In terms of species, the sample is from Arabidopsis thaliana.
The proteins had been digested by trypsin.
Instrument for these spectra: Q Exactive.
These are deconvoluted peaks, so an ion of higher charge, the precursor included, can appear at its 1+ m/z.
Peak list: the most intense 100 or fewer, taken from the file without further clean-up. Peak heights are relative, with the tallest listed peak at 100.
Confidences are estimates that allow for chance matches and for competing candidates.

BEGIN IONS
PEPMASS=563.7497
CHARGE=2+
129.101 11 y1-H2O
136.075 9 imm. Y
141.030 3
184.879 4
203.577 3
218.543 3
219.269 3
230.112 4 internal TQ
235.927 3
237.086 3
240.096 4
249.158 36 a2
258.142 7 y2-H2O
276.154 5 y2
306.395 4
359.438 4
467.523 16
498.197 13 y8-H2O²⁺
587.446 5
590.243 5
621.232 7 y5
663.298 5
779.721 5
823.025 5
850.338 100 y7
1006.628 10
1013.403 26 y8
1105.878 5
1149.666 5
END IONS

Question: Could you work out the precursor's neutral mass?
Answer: That works out to 1125.485 Da: (m/z − 1.00728) × 2.

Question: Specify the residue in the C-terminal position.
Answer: Lysine, symbol K.

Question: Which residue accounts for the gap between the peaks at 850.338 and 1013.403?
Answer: Spacing 163.065 -> tyrosine (Y), residue mass 163.063.

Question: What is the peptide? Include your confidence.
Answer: LYTQDDDEK
ID confidence: firm, 99%

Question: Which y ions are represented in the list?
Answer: y2, y5, y7 and y8.

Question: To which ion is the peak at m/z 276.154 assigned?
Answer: The peak at m/z 276.154 belongs to y2, i.e. the last 2 residues (EK), charge 1+.

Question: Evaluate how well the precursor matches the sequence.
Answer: A theoretical m/z of 563.7486 puts the error at +2.0 ppm.

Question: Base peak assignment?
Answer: That's y7 at m/z 850.338, in other words the last 7 residues (TQDDDEK), charge 1+.